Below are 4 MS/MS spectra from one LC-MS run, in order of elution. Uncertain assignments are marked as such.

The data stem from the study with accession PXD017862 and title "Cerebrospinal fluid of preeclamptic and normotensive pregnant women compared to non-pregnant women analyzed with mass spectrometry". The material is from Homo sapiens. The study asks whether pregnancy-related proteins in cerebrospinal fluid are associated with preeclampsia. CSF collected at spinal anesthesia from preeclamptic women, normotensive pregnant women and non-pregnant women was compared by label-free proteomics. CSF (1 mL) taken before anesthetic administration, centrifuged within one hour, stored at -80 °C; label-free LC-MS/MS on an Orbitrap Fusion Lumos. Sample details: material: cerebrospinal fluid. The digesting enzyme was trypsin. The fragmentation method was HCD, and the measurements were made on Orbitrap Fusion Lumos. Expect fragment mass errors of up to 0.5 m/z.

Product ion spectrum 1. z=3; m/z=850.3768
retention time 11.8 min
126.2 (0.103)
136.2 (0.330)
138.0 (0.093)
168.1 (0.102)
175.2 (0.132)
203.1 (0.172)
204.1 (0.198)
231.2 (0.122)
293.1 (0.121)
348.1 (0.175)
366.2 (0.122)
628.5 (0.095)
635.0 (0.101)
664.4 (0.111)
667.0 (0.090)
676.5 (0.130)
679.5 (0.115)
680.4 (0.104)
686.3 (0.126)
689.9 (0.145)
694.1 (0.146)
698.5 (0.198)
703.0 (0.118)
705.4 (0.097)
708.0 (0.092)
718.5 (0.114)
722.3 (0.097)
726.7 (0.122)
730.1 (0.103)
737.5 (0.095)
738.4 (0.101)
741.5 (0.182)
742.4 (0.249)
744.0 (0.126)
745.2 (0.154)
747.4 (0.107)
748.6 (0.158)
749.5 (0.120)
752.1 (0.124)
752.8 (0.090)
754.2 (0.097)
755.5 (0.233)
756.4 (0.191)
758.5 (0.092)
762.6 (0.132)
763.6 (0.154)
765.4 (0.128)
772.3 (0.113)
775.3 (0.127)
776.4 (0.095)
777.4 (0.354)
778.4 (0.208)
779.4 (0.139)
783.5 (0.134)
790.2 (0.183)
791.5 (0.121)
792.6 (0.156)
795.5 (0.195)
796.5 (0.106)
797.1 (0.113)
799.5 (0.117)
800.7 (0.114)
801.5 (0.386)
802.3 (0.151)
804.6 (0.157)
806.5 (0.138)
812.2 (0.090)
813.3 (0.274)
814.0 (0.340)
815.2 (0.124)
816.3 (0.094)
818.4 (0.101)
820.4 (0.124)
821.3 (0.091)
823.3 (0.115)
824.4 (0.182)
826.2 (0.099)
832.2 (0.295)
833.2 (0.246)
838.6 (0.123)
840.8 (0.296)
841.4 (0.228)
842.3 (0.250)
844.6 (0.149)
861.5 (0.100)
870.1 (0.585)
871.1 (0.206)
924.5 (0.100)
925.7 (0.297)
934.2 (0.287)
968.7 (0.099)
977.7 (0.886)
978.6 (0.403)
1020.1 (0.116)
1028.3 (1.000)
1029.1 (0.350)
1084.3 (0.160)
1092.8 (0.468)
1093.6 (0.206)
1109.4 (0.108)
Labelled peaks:
| m/z | ion |
|---|---|
| 1028.3 | y18++ |
| 977.7 | y17++ |
| 870.1 | y15++ |
| 1092.8 | y19++ |
| 136.2 | immonium Y |
| 934.2 | y16++ |
| 813.3 | y14++ |
| 742.4 | y6 |
| 698.5 | y12++ |
| 348.1 | b3-H2O |
| 203.1 | b2 |
| 844.6 | p-H2O+++ |
| 175.2 | y1 |
| 366.2 | b3 |
| 1109.4 | y9 |
| 924.5 | b8 |
Sequence: DSYETSQLDDQSAETHSHKQSR
Confidence: 0.99

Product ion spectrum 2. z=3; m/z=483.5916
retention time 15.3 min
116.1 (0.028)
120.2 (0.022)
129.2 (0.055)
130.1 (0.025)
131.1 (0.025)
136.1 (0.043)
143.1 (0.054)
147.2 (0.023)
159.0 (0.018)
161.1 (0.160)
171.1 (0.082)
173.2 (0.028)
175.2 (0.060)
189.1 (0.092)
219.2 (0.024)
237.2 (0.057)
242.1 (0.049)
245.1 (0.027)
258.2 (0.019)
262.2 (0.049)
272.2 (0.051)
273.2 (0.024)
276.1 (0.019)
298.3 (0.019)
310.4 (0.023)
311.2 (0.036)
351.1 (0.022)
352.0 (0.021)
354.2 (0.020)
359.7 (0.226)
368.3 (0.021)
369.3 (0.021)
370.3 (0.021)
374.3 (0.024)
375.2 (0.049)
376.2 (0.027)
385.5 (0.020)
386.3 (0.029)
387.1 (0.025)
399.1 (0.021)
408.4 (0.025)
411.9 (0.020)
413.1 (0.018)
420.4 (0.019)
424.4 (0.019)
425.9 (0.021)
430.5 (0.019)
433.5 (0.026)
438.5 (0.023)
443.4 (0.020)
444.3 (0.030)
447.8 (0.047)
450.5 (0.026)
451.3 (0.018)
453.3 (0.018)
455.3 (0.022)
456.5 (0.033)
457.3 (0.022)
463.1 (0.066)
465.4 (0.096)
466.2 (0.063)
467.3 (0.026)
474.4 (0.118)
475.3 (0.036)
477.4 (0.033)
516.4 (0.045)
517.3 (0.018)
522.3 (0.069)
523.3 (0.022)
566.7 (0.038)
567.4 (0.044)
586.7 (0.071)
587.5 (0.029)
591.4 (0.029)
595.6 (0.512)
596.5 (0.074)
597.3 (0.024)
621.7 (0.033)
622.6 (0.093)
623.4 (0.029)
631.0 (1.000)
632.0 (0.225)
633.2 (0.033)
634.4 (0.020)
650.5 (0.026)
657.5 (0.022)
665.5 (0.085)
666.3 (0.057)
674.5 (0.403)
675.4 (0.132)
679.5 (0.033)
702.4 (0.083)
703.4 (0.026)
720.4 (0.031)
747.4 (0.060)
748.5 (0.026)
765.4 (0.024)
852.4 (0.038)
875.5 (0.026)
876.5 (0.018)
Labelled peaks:
| m/z | ion |
|---|---|
| 631.0 | y11++ |
| 595.6 | y10++ |
| 674.5 | y12++ |
| 161.1 | a2 |
| 189.1 | b2 |
| 665.5 | y12-H2O++ |
| 702.4 | b7 |
| 171.1 | b2-H2O |
| 522.3 | y4 |
| 747.4 | y6 |
| 175.2 | y1 |
| 375.2 | y3 |
| 242.1 | b3-H2O |
| 262.2 | y2 |
| 703.4 | b7 isotope |
| 748.5 | y6 isotope |
| 875.5 | y7 |
| 523.3 | y4 isotope |
| 120.2 | immonium F |
| 876.5 | y7 isotope |
Sequence: TSAGTRQPQFISR
Confidence: 0.99

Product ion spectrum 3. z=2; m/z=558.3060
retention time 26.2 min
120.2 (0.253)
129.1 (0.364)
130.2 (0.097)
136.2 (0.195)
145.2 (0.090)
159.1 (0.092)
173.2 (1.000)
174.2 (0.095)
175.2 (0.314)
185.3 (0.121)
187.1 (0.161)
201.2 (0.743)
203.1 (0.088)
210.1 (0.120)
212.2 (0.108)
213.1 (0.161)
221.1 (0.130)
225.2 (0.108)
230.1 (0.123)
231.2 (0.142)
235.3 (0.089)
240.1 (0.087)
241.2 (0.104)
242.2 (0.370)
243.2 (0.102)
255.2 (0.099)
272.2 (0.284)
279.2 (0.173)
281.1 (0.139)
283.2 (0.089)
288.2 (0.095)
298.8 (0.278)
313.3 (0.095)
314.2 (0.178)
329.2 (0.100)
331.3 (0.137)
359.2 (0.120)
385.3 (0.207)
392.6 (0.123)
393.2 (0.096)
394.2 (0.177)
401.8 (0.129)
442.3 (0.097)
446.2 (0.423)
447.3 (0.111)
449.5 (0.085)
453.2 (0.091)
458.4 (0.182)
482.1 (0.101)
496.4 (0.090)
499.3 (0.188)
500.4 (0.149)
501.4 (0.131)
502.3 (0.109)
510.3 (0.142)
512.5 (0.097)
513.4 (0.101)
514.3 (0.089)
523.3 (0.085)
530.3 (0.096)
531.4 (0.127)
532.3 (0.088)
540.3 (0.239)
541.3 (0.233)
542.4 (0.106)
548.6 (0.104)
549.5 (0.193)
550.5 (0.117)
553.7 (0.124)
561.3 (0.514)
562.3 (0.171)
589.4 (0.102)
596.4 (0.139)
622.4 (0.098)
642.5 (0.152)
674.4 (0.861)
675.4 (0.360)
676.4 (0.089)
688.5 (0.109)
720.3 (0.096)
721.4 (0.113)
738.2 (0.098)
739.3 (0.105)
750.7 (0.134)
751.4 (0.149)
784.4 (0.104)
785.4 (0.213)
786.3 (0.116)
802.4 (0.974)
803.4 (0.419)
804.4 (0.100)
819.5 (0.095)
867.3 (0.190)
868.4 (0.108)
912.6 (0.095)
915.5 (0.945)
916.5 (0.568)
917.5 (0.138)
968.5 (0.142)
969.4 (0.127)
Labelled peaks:
| m/z | ion |
|---|---|
| 173.2 | a2 |
| 802.4 | y7 |
| 915.5 | y8 |
| 674.4 | y6 |
| 201.2 | b2 |
| 916.5 | y8 isotope |
| 561.3 | y5 |
| 446.2 | y4 |
| 803.4 | y7 isotope |
| 675.4 | y6 isotope |
| 175.2 | y1 |
| 272.2 | y2 |
| 785.4 | y7-NH3 |
| 549.5 | p-H2O++ |
| 314.2 | b3 |
| 562.3 | y5 isotope |
| 359.2 | y3 |
| 786.3 | y7-NH3 isotope |
| 447.3 | y4 isotope |
| 784.4 | y7-H2O |
| 255.2 | y2-NH3 |
| 442.3 | b4 |
Sequence: TVIQLDSSPR
Confidence: 0.99

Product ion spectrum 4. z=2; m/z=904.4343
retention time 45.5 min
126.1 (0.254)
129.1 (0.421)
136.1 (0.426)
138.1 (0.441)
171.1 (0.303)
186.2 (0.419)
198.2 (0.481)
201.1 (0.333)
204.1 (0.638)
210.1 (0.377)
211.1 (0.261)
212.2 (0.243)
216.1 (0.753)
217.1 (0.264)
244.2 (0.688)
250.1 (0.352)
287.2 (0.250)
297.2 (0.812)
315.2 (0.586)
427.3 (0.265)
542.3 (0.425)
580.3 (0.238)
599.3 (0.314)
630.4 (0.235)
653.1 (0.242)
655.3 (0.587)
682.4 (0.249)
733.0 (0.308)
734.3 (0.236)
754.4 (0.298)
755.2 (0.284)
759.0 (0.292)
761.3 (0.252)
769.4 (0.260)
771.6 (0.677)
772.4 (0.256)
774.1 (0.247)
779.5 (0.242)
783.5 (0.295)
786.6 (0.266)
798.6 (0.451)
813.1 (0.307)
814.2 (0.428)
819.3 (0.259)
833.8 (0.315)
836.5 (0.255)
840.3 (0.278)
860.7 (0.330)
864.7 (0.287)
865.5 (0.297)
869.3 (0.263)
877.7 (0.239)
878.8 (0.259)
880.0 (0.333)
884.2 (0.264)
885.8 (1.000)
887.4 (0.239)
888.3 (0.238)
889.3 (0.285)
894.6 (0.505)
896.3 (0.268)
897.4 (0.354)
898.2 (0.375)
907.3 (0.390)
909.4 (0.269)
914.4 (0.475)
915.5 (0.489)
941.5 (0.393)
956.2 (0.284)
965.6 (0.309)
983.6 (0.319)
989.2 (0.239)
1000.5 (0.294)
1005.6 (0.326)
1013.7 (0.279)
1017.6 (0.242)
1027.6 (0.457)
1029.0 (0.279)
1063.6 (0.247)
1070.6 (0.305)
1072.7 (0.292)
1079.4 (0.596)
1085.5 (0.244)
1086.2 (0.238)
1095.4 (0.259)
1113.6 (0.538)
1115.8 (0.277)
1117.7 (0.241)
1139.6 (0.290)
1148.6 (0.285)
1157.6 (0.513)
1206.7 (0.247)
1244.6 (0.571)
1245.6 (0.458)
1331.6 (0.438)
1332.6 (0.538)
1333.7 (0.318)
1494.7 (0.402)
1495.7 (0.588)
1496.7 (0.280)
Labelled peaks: none made
Sequence: no confident match